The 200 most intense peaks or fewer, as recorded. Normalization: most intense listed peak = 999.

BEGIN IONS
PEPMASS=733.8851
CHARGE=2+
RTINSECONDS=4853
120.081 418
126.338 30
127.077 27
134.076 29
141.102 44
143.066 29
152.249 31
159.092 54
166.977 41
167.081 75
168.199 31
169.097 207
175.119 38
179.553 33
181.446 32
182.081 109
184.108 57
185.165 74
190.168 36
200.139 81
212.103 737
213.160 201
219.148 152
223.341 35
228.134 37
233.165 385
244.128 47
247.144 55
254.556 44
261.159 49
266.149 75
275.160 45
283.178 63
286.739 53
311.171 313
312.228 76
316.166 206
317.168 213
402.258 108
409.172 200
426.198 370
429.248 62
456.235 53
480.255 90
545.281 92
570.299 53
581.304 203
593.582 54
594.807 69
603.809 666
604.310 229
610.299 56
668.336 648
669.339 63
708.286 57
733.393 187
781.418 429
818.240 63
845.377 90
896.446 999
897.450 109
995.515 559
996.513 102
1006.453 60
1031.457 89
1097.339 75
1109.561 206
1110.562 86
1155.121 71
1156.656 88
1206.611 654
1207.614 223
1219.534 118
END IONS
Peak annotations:
y8+: 896.446
int. PN: 212.103
y11++: 603.809
y11+: 1206.611
y6+: 668.336
y9+: 995.515
y7+: 781.418
immonium F: 120.081
a2+: 233.165
int. PNVD: 426.198
int. PNV: 311.171
y11++ 13C: 604.310
y11+ 13C: 1207.614
y10+: 1109.561
y5+: 581.304
y8+ 13C: 897.450
y9+ 13C: 996.513
y4+: 480.255
y10+ 13C: 1110.562
y11-H2O++: 594.807
y6+ 13C: 669.339
int. PN-CO: 184.108
b2+: 261.159
y1+: 175.119
Matches:
  IFPNVDISTTFGR (confidence 99%)
Modified residues: none
Monoisotopic mass: 1465.7565 Da
Precursor error: -0.6 ppm
Cleavages seen: 9 of 12
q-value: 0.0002
Protein match: FMN-binding glutamate synthase family protein (THSYN_04270, A0A2K8U3U2)
Organism: Candidatus Thiodictyon
Residues the ladder does not order: I1-F2, T10-G12

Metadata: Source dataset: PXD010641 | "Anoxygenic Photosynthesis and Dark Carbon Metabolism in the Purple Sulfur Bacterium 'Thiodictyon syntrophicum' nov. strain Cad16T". The sample was sourced from Candidatus Thiodictyon syntrophicum str. Cad16. Purple sulfur bacterium str. Cad16T cultures were incubated in dialysis bags in the Lake Cadagno chemocline for three months. Samples were taken during day (light) and night (dark) to compare the proteome by label-free quantitative proteomics. Recorded for this sample: strain: Cad16T; genome: GCA_002813775.1; material: cells from in situ dialysis bag culture; medium: autotrophic Pfennig's medium II; setting: Lake Cadagno chemocline, in situ. The digesting enzyme was trypsin. MS/MS on Q Exactive, fragmentation by HCD.